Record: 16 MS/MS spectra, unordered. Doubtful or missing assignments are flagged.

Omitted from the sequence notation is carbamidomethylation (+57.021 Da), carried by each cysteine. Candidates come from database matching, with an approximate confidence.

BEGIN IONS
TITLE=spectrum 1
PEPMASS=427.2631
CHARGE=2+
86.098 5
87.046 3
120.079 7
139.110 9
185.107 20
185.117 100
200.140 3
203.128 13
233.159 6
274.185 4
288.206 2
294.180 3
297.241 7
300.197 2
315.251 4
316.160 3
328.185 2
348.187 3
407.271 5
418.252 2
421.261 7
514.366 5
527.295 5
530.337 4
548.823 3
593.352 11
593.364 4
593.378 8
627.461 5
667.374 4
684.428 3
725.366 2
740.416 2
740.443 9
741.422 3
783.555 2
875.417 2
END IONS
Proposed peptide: LFSVIFK
Chance of being right: 80%
Peak assignments: imm(L/I) = 86.098, imm(F) = 120.079, y2 = 294.180, b3 = 348.187, y3 = 407.271, precursor-H2O 2+ = 418.252, y5 = 593.364, y6 = 740.443

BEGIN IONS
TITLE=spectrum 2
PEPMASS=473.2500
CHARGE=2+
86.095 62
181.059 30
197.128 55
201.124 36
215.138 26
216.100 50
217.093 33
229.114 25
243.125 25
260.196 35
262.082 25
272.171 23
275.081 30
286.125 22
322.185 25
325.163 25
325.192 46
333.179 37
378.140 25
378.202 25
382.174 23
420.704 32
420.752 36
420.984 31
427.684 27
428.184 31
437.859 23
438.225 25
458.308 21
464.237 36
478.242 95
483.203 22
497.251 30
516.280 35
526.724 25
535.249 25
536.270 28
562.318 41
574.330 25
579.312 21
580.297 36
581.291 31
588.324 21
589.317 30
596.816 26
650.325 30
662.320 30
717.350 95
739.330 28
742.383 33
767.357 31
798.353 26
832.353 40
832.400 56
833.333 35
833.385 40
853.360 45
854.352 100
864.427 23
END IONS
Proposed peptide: unknown

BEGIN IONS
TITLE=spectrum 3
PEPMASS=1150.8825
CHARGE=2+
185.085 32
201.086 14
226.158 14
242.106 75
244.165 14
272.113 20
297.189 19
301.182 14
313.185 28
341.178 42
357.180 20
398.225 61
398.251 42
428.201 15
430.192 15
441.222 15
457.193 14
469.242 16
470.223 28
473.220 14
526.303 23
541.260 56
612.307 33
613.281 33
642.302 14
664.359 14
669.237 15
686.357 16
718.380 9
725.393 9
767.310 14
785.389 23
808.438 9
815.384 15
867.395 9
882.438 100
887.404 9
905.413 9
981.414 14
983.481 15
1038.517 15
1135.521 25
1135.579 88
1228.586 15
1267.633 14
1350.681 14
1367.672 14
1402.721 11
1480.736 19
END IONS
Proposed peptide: not identified

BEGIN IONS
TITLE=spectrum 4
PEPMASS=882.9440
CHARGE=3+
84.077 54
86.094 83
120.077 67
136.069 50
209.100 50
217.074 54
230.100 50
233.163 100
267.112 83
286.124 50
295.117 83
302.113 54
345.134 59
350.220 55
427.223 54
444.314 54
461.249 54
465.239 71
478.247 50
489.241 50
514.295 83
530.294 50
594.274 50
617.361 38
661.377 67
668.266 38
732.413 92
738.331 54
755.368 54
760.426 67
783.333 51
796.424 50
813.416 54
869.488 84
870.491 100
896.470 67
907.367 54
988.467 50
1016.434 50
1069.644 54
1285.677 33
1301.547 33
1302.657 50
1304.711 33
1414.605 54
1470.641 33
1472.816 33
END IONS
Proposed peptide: no reliable match

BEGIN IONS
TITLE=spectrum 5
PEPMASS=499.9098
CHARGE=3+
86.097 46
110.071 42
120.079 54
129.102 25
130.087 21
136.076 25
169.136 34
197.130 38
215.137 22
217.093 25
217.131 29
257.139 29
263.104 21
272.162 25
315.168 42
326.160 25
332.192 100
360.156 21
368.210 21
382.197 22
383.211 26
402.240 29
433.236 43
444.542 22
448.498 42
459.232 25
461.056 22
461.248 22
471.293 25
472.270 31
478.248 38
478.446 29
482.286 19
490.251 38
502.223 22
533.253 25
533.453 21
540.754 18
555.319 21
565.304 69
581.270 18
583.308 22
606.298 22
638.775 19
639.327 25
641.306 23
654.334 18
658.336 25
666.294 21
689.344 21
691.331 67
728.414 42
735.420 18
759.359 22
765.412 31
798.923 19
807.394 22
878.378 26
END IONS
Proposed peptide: unknown

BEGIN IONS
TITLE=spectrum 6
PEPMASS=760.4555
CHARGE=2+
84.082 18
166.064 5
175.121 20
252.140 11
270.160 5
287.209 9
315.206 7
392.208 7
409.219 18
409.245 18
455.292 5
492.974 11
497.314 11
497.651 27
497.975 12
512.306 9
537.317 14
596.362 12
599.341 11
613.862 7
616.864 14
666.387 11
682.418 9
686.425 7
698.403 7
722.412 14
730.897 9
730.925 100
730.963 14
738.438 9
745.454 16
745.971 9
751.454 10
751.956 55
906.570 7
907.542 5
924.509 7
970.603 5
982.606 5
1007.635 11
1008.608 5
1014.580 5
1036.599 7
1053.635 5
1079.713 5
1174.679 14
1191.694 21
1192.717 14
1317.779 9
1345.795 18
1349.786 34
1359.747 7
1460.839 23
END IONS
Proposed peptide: not identified

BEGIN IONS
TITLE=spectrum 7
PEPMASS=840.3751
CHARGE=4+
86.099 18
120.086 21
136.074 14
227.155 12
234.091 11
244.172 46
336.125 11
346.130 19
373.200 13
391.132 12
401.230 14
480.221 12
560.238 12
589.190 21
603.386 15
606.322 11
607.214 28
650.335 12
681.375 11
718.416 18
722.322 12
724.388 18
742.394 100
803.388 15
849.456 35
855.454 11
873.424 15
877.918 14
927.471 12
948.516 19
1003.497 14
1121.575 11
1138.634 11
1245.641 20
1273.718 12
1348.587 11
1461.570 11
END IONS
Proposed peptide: not identified

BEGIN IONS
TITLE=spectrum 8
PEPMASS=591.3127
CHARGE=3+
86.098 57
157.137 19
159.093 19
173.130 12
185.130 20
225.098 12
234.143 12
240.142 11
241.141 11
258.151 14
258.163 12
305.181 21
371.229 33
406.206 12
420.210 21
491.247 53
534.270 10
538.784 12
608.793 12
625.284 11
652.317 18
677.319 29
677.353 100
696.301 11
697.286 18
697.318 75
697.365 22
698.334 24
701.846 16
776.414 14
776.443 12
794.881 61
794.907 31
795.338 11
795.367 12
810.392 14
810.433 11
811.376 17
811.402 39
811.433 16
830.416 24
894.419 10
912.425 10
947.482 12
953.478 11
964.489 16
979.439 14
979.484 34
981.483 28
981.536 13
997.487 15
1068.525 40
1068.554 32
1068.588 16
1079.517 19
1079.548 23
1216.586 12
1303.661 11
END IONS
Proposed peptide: not identified

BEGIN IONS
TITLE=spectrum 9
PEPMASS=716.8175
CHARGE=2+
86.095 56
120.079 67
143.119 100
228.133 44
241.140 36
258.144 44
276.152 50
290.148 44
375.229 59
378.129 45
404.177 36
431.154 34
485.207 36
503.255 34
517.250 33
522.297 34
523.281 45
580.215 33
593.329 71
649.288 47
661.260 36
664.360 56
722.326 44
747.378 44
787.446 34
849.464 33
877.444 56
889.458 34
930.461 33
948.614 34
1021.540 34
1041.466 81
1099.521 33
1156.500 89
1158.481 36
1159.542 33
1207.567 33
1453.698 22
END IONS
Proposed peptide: no peptide assigned

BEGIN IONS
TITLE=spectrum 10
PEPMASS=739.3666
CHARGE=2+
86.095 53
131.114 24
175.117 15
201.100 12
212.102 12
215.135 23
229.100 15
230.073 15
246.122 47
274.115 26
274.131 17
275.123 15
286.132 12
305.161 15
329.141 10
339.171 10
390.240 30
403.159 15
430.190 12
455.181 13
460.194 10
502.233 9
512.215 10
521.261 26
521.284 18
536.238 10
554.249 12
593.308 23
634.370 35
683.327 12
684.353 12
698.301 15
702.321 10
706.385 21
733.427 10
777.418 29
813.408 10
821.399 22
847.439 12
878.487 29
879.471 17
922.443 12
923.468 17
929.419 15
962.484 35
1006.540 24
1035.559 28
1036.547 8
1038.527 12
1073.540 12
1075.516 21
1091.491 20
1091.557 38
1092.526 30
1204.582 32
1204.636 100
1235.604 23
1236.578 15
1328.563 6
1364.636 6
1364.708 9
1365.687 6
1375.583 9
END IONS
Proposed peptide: LENDGATALAEAFR
Chance of being right: 95%
Elemental formula: C63H100N18O23; Monoisotopic mass: 1476.7209 Da; Mass error: -1.5 ppm; Residues whose order the peaks leave open: N3-D4, G5-A6, A10-F13
Peak assignments: imm(L/I) = 86.095, y1 = 175.117, a2 = 215.135, y2-NH3 = 305.161, b3-H2O = 339.171, b4-NH3 = 455.181, y5 = 593.308, y6 = 706.385, y7 = 777.418, y8 = 878.487, y10 = 1006.540, y12 = 1235.604, y13 = 1364.636

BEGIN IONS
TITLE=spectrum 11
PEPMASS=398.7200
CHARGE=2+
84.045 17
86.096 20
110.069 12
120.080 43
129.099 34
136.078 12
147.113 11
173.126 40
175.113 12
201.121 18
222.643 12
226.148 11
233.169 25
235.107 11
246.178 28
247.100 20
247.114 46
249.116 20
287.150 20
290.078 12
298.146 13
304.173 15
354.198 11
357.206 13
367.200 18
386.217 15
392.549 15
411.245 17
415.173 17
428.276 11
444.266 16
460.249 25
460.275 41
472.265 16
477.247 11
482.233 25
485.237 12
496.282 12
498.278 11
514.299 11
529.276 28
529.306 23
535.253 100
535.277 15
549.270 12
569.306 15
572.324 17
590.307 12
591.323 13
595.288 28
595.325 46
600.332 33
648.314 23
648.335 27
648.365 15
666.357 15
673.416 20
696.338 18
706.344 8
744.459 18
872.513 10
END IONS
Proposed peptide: no confident match

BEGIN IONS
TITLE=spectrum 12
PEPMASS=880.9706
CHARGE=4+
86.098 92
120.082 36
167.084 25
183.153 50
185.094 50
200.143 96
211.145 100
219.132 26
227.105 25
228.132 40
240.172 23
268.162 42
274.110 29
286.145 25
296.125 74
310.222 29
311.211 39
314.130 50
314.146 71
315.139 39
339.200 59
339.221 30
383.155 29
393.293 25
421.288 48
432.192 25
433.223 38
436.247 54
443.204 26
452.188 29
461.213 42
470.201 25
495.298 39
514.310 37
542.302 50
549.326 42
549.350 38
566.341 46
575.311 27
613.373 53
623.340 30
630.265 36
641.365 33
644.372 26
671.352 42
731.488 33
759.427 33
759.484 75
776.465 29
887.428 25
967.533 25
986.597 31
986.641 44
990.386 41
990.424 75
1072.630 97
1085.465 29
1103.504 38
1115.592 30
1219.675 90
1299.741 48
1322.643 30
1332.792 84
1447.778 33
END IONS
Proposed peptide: not identified

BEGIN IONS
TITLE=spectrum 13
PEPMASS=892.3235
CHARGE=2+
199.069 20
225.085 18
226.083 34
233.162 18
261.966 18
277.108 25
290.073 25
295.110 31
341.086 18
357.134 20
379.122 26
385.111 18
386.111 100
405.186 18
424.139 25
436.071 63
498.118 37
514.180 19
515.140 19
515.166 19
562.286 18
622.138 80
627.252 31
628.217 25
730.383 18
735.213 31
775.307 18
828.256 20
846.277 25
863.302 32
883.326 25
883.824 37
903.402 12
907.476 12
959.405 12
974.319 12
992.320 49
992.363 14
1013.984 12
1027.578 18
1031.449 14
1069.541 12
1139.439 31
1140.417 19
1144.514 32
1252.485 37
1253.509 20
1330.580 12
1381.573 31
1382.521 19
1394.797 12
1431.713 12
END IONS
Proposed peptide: not identified

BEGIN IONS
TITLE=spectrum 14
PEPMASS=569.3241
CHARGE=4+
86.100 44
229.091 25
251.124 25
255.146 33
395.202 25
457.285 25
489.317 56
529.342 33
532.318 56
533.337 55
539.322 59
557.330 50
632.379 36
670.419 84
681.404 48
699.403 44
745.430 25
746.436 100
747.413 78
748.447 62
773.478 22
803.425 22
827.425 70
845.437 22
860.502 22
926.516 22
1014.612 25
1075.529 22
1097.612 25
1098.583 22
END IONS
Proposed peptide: RSLLSIPNTDYIQLLSEIAK
Chance of being right: 90%
Elemental formula: C102H172N26O32; Monoisotopic mass: 2273.2631 Da; Mass error: +1.8 ppm; Residues whose order the peaks leave open: R1-S5, P7-D10, I12-Q13, L14-K20
Peak assignments: a5 = 529.342, b5-H2O = 539.322, b5 = 557.330, b6 = 670.419, y7 = 773.478, y9 = 1014.612, b10 = 1097.612

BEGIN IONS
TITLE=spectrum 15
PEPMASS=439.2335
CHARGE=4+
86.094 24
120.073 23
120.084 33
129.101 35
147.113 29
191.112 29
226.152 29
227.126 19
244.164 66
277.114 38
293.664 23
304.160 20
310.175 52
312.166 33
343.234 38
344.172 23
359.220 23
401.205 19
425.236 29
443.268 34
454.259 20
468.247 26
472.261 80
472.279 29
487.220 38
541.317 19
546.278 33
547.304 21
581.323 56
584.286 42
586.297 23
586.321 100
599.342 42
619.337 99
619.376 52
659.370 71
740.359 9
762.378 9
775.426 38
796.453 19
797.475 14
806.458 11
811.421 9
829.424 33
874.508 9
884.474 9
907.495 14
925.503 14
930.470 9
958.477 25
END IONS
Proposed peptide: GPVFAPPYEPLPENVK
Chance of being right: 90%
Elemental formula: C84H124N18O23; Monoisotopic mass: 1752.9087 Da; Mass error: -2.2 ppm; Residues whose order the peaks leave open: G1-A5, P6-Y8, P10-L11, P12-V15
Peak assignments: imm(L/I) = 86.094, y1-H2O = 129.101, y1 = 147.113, a3 = 226.152, y5 2+ = 293.664, b5 = 472.261, int PPYE = 487.220, y5 = 586.321, y7 = 796.453, b8-H2O = 811.421, b8 = 829.424, y8-H2O = 907.495, y8 = 925.503, a9 = 930.470, b9 = 958.477

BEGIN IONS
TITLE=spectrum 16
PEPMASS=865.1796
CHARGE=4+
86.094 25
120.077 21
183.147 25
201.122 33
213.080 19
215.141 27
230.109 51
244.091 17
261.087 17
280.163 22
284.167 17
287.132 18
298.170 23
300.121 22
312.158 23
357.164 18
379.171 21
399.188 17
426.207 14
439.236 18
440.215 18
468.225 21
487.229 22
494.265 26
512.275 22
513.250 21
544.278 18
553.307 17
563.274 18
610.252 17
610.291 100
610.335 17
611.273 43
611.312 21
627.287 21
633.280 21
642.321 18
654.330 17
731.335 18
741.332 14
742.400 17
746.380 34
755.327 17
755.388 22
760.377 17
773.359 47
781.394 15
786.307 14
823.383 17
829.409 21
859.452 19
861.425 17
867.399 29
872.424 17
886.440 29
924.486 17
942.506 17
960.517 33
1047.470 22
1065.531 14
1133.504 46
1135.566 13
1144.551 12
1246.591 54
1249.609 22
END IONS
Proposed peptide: VTTAMELITPISAGDLLSPDSVLSCLYPGDHGK
Chance of being right: 90%
Elemental formula: C151H245N37O51S2; Monoisotopic mass: 3456.7157 Da; Mass error: -7.6 ppm; Residues whose order the peaks leave open: V1-T2, T3-E6, P10-I11, S12-A13, G14-V22, S24-C25, G29-K33
Peak assignments: imm(L/I) = 86.094, b2 = 201.122, int AGD = 244.091, int SPD = 300.121, int PDSV = 399.188, int PDSVL = 512.275, y5 = 513.250, y6 = 610.291, b6 = 633.280, b7 = 746.380, y7 = 773.359, b8 = 859.452, y8 = 886.440, b9-H2O = 942.506, b9 = 960.517, y20 2+ = 1065.531, y10 = 1133.504, y22 2+ = 1144.551, y11 = 1246.591, y24 2+ = 1249.609

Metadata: Sample source (organism): Homo sapiens. Deep single-shot proteome profiling of a human induced pluripotent stem cell line using a two-meter monolithic silica C18 capillary column without prefractionation. There are no experimental groups; runs appear to be repeated analyses of three samples. Cleaved with trypsin. Run on TripleTOF 5600.